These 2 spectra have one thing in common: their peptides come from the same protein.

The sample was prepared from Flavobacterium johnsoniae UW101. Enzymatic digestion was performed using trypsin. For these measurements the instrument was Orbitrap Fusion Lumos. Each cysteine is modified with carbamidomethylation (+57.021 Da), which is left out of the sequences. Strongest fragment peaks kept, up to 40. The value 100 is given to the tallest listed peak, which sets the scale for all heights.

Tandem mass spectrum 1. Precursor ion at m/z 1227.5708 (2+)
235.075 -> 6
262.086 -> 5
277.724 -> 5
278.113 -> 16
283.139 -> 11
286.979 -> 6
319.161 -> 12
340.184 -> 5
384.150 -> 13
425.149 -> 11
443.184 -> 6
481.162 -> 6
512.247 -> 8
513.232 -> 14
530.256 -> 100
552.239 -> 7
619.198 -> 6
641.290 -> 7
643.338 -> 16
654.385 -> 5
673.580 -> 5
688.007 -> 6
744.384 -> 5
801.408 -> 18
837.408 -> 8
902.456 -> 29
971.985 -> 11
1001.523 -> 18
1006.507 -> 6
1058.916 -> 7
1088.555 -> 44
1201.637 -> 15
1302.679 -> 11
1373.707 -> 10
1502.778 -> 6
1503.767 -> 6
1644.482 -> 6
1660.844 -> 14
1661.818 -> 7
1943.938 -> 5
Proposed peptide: YNM[Oxidation]SPGQGTEATISVTGTLPNGDK
Match probability: 99%
Peak assignments:
235.075 -> 6 (internal-M[Oxidation]S)
262.086 -> 5 (internal-NM[Oxidation])
277.724 -> 5 (?)
278.113 -> 16 (b2)
283.139 -> 11 (internal-PGQ)
286.979 -> 6 (?)
319.161 -> 12 (y3)
340.184 -> 5 (?)
384.150 -> 13 (internal-PNGD)
425.149 -> 11 (b3)
443.184 -> 6 (?)
481.162 -> 6 (?)
512.247 -> 8 (y5-H2O)
513.232 -> 14 (y5-NH3)
530.256 -> 100 (y5)
552.239 -> 7 (?)
619.198 -> 6 (?)
641.290 -> 7 (?)
643.338 -> 16 (y6)
654.385 -> 5 (?)
673.580 -> 5 (?)
688.007 -> 6 (?)
744.384 -> 5 (y7)
801.408 -> 18 (y8)
837.408 -> 8 (?)
902.456 -> 29 (y9)
971.985 -> 11 (y20++)
1001.523 -> 18 (y10)
1006.507 -> 6 (y21-H2O++)
1058.916 -> 7 (?)
1088.555 -> 44 (y11)
1201.637 -> 15 (y12)
1302.679 -> 11 (y13)
1373.707 -> 10 (?)
1502.778 -> 6 (y15)
1503.767 -> 6 (?)
1644.482 -> 6 (?)
1660.844 -> 14 (y17)
1661.818 -> 7 (?)
1943.938 -> 5 (?)

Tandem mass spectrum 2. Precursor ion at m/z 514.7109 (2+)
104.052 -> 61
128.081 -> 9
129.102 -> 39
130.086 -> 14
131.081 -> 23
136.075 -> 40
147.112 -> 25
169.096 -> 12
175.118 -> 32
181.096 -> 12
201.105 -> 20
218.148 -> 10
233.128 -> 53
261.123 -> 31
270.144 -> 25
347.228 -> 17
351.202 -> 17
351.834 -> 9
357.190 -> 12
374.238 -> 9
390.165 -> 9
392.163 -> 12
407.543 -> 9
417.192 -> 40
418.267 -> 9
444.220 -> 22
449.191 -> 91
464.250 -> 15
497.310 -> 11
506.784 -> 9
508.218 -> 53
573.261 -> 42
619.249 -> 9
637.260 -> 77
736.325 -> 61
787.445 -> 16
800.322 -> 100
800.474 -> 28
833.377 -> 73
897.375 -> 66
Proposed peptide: MPYEAM[Oxidation]DR
Match probability: 99%
Peak assignments:
104.052 -> 61 (Imm-M)
128.081 -> 9 (?)
129.102 -> 39 (?)
130.086 -> 14 (?)
131.081 -> 23 (?)
136.075 -> 40 (Imm-Y)
147.112 -> 25 (?)
169.096 -> 12 (?)
175.118 -> 32 (y1)
181.096 -> 12 (?)
201.105 -> 20 (a2)
218.148 -> 10 (?)
233.128 -> 53 (internal-PY-CO)
261.123 -> 31 (internal-PY)
270.144 -> 25 (?)
347.228 -> 17 (?)
351.202 -> 17 (?)
351.834 -> 9 (?)
357.190 -> 12 (?)
374.238 -> 9 (?)
390.165 -> 9 (internal-PYE)
392.163 -> 12 (b3)
407.543 -> 9 (?)
417.192 -> 40 (y7-CH4SO++)
418.267 -> 9 (?)
444.220 -> 22 (y4-CH4SO)
449.191 -> 91 (y7++)
464.250 -> 15 (?)
497.310 -> 11 (?)
506.784 -> 9 (?)
508.218 -> 53 (y4)
573.261 -> 42 (y5-CH4SO)
619.249 -> 9 (y5-H2O)
637.260 -> 77 (y5)
736.325 -> 61 (y6-CH4SO)
787.445 -> 16 (?)
800.322 -> 100 (y6)
800.474 -> 28 (?)
833.377 -> 73 (y7-CH4SO)
897.375 -> 66 (y7)

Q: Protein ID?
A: GldM (gldM, A5FIT0).

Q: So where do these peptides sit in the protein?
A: MPYEAMDR (113-120), YNMSPGQGTEATISVTGTLPNGDK (372-395).

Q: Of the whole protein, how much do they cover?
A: Coverage: 32 of 513 residues, 6%.